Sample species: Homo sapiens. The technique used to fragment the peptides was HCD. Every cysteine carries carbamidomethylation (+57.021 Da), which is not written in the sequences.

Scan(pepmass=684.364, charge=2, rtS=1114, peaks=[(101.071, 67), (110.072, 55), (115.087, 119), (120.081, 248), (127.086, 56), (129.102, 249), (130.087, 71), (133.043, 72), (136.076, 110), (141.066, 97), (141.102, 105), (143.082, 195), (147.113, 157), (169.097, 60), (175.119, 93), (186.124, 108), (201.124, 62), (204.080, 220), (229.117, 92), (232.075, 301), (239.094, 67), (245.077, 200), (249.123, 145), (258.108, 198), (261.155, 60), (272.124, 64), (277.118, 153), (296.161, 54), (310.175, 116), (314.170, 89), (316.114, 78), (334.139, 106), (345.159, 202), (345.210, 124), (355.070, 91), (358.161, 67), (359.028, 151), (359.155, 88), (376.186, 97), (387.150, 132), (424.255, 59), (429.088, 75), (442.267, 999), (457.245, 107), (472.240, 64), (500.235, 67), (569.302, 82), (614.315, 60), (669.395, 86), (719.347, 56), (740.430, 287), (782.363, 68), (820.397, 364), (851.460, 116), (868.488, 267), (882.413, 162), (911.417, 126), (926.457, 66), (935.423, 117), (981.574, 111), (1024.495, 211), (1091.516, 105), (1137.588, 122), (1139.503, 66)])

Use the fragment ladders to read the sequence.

For the precursor at m/z 684.364 in charge state 2+, the neutral mass is 1366.713 Da.

The y series is read from the C-terminus and starts from water plus a proton (19.018):
y1 147.113: +128.095 = K
y3 345.210: +198.097 = a mass that would fit P + T
y4 442.267: +97.057 = P
y6 669.395: +227.128 = a mass that would fit A + R, or L/I + N, or Q + V
y7 740.430: +71.035 = A
y8 868.488: +128.058 = Q
y9 981.574: +113.086 = L/I
From the final y ion to the whole peptide (MH+): 386.15 = an unassigned stretch

b series, N-terminal end first, starting from the mass of a proton (1.007):
b2 143.082: +142.075 = a mass that would fit A + A
b3 258.108: +115.026 = D
b4 387.150: +129.042 = E
b5 500.235: +113.085 = L/I
b? 926.457: +426.222 = an unassigned stretch

Sequence with mass gaps: (142.075 Da)DELQA(227.128 Da)P(198.097 Da)K. Leu and Ile weigh the same, so both are written L.

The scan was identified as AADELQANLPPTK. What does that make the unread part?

AA accounts for the 142.075 gap (calc. 142.074).
NL accounts for the 227.128 gap (calc. 227.127).
PT accounts for the 198.097 gap (calc. 198.100).
Peptide mass: 1366.709 Da (calculated).

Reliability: 99%
Marked peaks: 442.27 [y4], 740.43 [y7], 868.49 [y8], 129.10 [y1-H2O], 258.11 [b3], 143.08 [b2], 147.11 [y1], 387.15 [b4], 345.21 [y3], 115.09 [a2], 851.46 [y8-NH3], 981.57 [y9], 359.16 [a4], 669.40 [y6], 316.11 [internal-ADE], 130.09 [y1-NH3], 500.24 [b5], 101.07 [Q immonium], 358.16 [internal-DEL], 926.46 [b9], 472.24 [a5], 424.26 [y4-H2O], 296.16 [internal-PPT]